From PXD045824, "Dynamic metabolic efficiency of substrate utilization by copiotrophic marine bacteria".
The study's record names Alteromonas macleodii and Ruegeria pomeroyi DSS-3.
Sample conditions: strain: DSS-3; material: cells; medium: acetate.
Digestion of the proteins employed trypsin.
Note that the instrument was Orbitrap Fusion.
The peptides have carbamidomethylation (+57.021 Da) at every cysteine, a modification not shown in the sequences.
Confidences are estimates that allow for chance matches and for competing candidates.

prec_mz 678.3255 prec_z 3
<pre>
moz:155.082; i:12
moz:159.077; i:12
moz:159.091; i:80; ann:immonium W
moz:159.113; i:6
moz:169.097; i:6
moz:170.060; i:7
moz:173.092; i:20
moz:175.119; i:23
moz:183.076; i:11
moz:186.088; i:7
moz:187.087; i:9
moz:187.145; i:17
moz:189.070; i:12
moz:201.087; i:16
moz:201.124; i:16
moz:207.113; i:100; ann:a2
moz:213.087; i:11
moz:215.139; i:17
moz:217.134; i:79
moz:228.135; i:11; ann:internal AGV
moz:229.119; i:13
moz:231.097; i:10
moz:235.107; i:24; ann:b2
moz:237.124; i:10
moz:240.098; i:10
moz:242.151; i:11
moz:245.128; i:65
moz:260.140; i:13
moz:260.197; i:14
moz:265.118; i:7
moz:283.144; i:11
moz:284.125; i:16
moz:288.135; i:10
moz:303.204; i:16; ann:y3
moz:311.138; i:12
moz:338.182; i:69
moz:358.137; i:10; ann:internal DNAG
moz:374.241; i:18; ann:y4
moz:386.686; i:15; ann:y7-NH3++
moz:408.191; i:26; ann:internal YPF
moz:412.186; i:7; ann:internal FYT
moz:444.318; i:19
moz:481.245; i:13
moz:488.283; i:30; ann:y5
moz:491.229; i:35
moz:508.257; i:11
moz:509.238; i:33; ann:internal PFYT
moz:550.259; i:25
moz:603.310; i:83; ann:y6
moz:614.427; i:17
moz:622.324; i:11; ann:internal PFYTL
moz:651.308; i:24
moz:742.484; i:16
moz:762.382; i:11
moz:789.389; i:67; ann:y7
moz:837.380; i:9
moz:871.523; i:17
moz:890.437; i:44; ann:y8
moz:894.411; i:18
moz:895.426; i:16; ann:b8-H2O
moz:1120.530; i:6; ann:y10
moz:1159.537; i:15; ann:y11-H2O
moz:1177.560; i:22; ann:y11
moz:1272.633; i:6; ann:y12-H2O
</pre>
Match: AYPFYTLGTETWDNAGVK (confidence 0.99)
Matched intensity: 46%; Bonds covered: 9 of 17; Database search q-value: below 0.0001; Species: Ruegeria pomeroyi